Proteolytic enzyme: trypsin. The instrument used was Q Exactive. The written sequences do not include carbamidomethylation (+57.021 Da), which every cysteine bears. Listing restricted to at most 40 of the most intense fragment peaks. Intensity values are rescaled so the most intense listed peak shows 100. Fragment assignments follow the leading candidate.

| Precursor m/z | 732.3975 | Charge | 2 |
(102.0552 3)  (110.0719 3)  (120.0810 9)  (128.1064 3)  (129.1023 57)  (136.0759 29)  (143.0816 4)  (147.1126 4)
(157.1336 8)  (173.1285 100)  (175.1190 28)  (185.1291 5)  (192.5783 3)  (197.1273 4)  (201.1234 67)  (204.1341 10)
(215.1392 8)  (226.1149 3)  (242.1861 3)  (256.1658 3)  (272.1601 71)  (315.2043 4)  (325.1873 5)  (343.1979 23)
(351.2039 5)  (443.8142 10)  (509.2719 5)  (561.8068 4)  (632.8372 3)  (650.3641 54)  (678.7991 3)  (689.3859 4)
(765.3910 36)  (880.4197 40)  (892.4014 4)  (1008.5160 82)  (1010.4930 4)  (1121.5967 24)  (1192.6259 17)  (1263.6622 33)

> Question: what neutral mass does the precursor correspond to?
1462.780 Da, calculated as (m/z − 1.00728) × 2.

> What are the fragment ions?
175.1190 → y1 +R
650.3641 → y5
765.3910 → y6 +D
880.4197 → y7 +D
1008.5160 → y8 +K
1121.5967 → y9 +L
1192.6259 → y10 +A
1263.6622 → y11 +A
201.1234 → b2 +SI
272.1601 → b3 +A
343.1979 → b4 +A
325.1873 → b4-H2O
173.1285 → a2
315.2043 → a4
143.0816 → internal AA
157.1336 → internal IA-CO
185.1291 → internal IA
197.1273 → internal TL-H2O
215.1392 → internal TL
242.1861 → internal LK
256.1658 → internal IAA
120.0810 → F immonium

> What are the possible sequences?
SIAALKDDFNTLR (confident)

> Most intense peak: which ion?
The peak at m/z 173.1285 belongs to a2, i.e. the first 2 residues (SI), charge 1+, minus CO.

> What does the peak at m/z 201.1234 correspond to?
The signal at m/z 201.1234 is annotated b2: the first 2 residues (SI), charge 1+.

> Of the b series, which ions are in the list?
b2, b3 and b4.

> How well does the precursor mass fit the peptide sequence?
The calculated m/z is 732.3963, so the error is +1.7 ppm.